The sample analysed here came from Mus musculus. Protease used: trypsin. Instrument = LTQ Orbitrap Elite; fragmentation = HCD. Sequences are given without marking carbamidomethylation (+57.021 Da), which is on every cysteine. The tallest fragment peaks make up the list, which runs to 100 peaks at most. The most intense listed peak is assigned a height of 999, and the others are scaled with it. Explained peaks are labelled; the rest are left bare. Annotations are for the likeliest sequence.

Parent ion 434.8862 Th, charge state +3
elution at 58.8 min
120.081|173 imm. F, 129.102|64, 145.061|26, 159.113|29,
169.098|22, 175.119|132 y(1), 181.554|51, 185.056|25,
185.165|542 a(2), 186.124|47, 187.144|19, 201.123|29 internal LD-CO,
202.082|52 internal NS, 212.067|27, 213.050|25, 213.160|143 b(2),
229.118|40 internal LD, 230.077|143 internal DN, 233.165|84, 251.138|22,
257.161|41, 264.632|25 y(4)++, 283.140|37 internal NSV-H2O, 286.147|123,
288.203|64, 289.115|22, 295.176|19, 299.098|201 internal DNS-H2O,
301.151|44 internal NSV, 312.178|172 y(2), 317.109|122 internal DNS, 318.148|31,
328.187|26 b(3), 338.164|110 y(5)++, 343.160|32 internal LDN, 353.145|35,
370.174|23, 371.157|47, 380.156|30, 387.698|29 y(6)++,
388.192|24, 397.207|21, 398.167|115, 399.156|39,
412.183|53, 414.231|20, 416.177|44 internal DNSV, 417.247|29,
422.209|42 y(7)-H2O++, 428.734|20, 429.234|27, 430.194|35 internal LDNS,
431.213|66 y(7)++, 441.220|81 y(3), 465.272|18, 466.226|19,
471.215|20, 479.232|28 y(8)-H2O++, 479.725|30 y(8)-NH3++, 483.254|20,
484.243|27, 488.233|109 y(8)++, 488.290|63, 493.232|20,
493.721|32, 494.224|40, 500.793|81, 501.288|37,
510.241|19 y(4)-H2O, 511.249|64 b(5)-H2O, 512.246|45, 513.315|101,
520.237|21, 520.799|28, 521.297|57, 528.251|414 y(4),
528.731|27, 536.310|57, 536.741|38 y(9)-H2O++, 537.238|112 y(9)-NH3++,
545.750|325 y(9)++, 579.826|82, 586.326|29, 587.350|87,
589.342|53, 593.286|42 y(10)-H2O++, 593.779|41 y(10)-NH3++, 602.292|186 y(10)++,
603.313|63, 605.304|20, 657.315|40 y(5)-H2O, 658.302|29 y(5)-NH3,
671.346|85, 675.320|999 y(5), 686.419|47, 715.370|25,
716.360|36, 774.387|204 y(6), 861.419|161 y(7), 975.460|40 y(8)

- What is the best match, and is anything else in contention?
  {"VLDNSVFSEHR": "99%"}

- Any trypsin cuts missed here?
  Zero missed sites.